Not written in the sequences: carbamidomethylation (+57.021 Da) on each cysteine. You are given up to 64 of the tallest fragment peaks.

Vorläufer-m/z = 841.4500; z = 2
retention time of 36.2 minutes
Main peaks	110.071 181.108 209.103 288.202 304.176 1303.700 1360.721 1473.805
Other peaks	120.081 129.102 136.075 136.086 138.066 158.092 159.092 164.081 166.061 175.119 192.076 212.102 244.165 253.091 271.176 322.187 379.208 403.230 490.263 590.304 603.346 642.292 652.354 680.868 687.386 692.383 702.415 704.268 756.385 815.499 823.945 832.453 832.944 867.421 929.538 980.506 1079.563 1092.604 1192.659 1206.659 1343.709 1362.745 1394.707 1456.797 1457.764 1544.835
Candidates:
1. HALGPNYNLVISDLR, probability 90%
Molecular formula: C75H120N22O22
Calculated monoisotopic mass: 1680.8948 Da
Share of listed intensity explained: 92%
From protein: SLAM family member 5 (CD84, Q9UIB8)
Protein positions: 86-100
Organism: Homo sapiens
Order taken from the database: none
Annotation:
m/z 175.119: y1
m/z 288.202: y2
m/z 403.230: y3
m/z 490.263: y4
m/z 603.346: y5
m/z 702.415: y6
m/z 815.499: y7
m/z 929.538: y8
m/z 1092.604: y9
m/z 1206.659: y10
m/z 1303.700: y11
m/z 652.354: y11²⁺
m/z 1360.721: y12
m/z 680.868: y12²⁺
m/z 1473.805: y13
m/z 1544.835: y14
m/z 209.103: b2
m/z 322.187: b3
m/z 379.208: b4
m/z 590.304: b6
m/z 867.421: b8
m/z 980.506: b9
m/z 1079.563: b10
m/z 1192.659: b11
m/z 1394.707: b13
m/z 158.092: y1-NH3
m/z 271.176: y2-NH3
m/z 1343.709: y12-NH3
m/z 304.176: b3-H2O
m/z 181.108: a2
m/z 832.453: p-H2O²⁺
m/z 832.944: p-NH3²⁺
m/z 212.102: int(PN)
m/z 110.071: imm H
m/z 136.075: imm Y

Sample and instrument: The analysed material came from Homo sapiens. Sample details: material: urine; clinical group: healthy; extract: protein fraction (ultrafiltration retentate, digested); fraction: fraction 6; method: LC-MS/MS, Q Exactive. Precursor fragmentation: HCD.